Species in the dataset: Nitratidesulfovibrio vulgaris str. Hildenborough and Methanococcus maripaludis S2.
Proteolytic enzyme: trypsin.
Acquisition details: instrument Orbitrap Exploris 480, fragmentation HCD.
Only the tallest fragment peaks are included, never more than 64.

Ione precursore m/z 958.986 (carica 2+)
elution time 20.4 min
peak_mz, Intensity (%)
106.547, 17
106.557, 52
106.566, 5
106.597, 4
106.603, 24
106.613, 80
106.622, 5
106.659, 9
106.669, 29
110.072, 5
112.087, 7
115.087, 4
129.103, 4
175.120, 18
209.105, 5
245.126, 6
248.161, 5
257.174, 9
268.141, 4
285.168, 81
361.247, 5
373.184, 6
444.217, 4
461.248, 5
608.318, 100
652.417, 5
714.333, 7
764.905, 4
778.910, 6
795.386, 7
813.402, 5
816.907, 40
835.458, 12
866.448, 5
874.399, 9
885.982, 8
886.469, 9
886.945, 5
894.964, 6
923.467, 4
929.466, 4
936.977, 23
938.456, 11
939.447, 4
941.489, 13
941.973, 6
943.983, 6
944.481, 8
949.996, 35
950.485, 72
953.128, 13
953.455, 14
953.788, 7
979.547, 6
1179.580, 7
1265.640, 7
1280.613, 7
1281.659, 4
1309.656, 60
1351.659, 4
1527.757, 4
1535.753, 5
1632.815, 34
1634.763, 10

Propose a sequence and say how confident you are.
AGRPPSATGAITNDFAGASR
Conf.: near certain, 99%

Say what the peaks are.
y6+ (608.318); b3+ (285.168); b14+ (1309.656); y17++ (816.907); y17+ (1632.815); y1+ (175.120); a3+ (257.174); immonium R-NH3 (112.087); y12+ (1179.580); y2-NH3+ (245.126); y4-NH3+ (373.184); y18++ (894.964); y16+ (1535.753); b10+ (866.448); y5+ (461.248); a14+ (1281.659); b3-NH3+ (268.141); y14+ (1351.659); b16+ (1527.757); y5-NH3+ (444.217); y19++ (923.467)

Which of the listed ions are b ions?
b3, b10, b14 and b16.

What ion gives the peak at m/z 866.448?
m/z 866.448 is b10+: the first 10 residues (AGRPPSATGA), charge 1+.

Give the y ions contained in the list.
y1, y5, y6, y12, y14, y16, y17, y18 and y19.